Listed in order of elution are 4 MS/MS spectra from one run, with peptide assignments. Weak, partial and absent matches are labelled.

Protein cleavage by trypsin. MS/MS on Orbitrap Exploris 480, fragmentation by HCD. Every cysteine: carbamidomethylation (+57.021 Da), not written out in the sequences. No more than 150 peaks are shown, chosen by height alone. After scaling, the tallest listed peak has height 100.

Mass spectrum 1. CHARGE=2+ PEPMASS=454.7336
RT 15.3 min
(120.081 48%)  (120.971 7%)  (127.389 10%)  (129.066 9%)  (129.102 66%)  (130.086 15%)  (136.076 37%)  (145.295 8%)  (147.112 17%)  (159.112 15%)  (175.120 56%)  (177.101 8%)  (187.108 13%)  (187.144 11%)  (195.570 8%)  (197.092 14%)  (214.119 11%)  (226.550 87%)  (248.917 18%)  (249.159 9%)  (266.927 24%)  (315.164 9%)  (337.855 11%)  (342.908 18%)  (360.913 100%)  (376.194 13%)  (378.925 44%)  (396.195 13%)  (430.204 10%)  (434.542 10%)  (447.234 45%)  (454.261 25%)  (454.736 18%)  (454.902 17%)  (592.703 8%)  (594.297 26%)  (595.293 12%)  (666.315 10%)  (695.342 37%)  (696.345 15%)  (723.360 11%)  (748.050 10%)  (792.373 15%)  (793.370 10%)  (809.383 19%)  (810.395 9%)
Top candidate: VNTFANSR
Match probability: 95%
Close rivals: nothing close
Formula: C38H61N13O13
Observed mass: 907.453 Da
Residues the ladder does not order: N6-S7
Fragment annotation:
| m/z | ion |
|---|---|
| 120.081 | imm(F) |
| 175.120 | y1 |
| 197.092 | b2-NH3 |
| 214.119 | b2 |
| 315.164 | b3 |
| 376.194 | y3 |
| 396.195 | y7-H2O++ |
| 430.204 | y4-NH3 |
| 447.234 | y4 |
| 594.297 | y5 |
| 695.342 | y6 |
| 696.345 | y6 13C |
| 792.373 | y7-NH3 |
| 793.370 | y7-NH3 13C |
| 809.383 | y7 |

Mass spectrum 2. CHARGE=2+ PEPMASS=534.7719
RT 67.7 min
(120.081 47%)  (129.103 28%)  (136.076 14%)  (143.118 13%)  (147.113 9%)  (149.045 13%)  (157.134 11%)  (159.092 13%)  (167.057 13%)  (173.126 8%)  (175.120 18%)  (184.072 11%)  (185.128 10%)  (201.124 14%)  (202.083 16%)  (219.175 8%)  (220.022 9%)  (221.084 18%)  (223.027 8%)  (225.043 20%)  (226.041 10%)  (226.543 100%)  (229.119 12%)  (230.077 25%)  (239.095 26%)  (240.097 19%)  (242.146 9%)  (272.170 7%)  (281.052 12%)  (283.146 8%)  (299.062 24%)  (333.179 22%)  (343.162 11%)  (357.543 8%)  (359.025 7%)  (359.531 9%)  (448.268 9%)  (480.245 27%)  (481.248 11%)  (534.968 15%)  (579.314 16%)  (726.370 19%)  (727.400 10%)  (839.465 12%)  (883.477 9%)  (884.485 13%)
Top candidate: no peptide assigned
Observed mass: 1067.529 Da

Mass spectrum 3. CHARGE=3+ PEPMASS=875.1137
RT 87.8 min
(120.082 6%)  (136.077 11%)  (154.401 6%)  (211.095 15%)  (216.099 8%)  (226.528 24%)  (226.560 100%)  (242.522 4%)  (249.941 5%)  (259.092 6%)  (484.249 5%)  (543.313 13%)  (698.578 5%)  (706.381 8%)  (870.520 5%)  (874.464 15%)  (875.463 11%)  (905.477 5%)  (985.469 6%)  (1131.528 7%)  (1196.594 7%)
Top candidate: SGAVDAVTTDNVILAGYAAQYPGELK
Match probability: 60%
Close rivals: nothing close
Observed mass: 2622.319 Da
Fragment annotation:
| m/z | ion |
|---|---|
| 136.077 | imm(Y) |
| 216.099 | b3 |
| 543.313 | y5 |
| 706.381 | y6 |
| 905.477 | y8 |
| 1196.594 | y11 |

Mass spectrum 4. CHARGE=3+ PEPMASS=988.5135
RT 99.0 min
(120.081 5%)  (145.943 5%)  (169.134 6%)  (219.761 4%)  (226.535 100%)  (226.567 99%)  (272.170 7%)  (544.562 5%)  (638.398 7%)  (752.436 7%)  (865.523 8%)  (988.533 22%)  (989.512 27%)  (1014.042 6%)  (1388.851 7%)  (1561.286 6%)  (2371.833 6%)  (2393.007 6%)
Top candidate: ILPVEDMPFMEDGTPVDVLLNPLGVPR
Match probability: 30%
Close rivals: ILPIEDMPFMEDGTPVDVVLNPLGVPR, probability 30%
Observed mass: 2962.519 Da
Fragment annotation (top candidate):
| m/z | ion |
|---|---|
| 120.081 | imm(F) |
| 272.170 | y2 |
| 638.398 | y6 |
| 752.436 | y7 |
| 865.523 | y8 |
| 1388.851 | y13 |